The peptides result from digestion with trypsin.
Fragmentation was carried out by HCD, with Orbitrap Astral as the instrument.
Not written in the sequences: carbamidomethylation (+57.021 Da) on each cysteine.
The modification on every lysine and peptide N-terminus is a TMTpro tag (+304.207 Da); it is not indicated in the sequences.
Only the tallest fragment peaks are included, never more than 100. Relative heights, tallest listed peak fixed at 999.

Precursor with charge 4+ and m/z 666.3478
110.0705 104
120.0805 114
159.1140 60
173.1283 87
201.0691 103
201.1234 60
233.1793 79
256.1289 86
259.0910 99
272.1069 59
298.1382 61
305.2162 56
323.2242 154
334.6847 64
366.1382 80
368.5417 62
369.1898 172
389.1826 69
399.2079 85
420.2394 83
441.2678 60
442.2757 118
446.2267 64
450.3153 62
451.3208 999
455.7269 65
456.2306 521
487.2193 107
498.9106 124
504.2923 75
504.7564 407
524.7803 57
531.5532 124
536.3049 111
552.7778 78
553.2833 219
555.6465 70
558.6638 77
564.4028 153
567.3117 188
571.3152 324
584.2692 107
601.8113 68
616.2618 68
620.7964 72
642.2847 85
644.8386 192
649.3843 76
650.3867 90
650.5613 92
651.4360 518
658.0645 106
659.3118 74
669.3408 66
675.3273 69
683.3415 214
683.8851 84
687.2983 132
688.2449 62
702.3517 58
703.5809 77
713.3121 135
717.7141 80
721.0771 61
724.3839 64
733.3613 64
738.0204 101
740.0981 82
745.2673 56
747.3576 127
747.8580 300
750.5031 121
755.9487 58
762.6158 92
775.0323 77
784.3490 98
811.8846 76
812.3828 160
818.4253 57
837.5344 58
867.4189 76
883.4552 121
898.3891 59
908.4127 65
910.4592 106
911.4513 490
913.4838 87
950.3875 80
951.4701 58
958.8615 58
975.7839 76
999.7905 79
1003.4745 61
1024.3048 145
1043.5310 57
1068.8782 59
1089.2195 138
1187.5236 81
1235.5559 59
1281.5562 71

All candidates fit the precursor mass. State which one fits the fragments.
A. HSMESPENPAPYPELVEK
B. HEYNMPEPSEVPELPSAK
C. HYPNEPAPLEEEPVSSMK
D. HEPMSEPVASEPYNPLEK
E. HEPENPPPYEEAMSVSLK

E. Matches among the b and y ions: 2 for A, 3 for B, 2 for C, 4 for D and 17 for E.

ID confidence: 0.99
Peak labels:
m/z 451.3208: y1
m/z 456.2306: b5(2+)
m/z 651.4360: y3
m/z 911.4513: b5
m/z 504.7564: b6(2+)
m/z 571.3152: b2
m/z 747.8580: b10(2+)
m/z 553.2833: b7(2+)
m/z 683.3415: b9(2+)
m/z 812.3828: b11(2+)
m/z 564.4028: y2
m/z 713.3121: internal PPPYEE
m/z 687.2983: internal PPYEEA
m/z 750.5031: y4
m/z 883.4552: a5
m/z 442.2757: b1
m/z 487.2193: internal PPYE
m/z 584.2692: internal PPPYE
m/z 110.0705: immonium H
m/z 259.0910: internal EE
m/z 173.1283: internal SL-CO
m/z 399.2079: b4(2+)
m/z 389.1826: internal AMSV
m/z 601.8113: b8(2+)
m/z 616.2618: internal PPYEE
m/z 334.6847: b3(2+)
m/z 201.1234: internal SL
m/z 837.5344: y5
m/z 305.2162: whole tag